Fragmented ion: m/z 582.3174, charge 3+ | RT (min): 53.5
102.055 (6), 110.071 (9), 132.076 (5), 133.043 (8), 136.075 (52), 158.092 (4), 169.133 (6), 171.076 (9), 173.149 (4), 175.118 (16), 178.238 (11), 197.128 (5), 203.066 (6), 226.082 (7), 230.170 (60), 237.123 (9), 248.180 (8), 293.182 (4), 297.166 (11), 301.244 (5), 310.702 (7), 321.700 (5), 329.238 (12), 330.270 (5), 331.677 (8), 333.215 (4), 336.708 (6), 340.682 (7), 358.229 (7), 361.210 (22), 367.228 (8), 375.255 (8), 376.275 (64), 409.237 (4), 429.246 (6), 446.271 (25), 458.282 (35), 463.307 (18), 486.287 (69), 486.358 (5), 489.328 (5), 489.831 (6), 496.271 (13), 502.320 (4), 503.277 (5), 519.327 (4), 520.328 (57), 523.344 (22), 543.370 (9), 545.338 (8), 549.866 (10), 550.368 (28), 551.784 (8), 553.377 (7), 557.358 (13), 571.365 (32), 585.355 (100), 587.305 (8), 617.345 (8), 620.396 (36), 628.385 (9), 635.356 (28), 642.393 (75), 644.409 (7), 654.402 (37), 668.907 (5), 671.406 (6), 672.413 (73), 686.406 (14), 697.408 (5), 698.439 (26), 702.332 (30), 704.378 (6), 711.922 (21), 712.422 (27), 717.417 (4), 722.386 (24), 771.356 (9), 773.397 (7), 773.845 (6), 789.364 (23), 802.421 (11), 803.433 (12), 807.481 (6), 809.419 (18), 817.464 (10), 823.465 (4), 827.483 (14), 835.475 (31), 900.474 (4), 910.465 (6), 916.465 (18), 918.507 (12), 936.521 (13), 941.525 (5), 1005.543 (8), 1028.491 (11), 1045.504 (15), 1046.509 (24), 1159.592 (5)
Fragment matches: 102.06 is E immonium, 136.08 is Y immonium, 230.17 is whole tag, 301.24 is a1, 329.24 is b1, 376.28 is y1, 458.28 is b2, 463.31 is y2, 502.32 is y3-18, 520.33 is y3, 543.37 is a3, 571.37 is b3, 617.35 is y4-18, 635.36 is y4, 654.40 is b4-18, 672.41 is b4, 704.38 is y5-18, 722.39 is y5, 807.48 is a5, 809.42 is y6, 817.46 is b5-18, 835.48 is b5, 910.47 is y7, 918.51 is b6-18, 936.52 is b6, 1005.54 is b7-18
Candidates:
1. (+229.16)-VEITYTSSDGSK(+229.16) [99%]
Mass error: +0.4 ppm
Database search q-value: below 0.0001
Source protein: Isocitrate dehydrogenase [NADP] (IDH1, A0ABI7YFB6)
Position in protein: 152-163
Species: Felis catus
Observed mass: 1743.930 Da

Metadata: Material from Felis catus was analysed. Conditions of this sample: material: kidney medulla. The proteins had been digested by trypsin. Spectra from Orbitrap Fusion Lumos.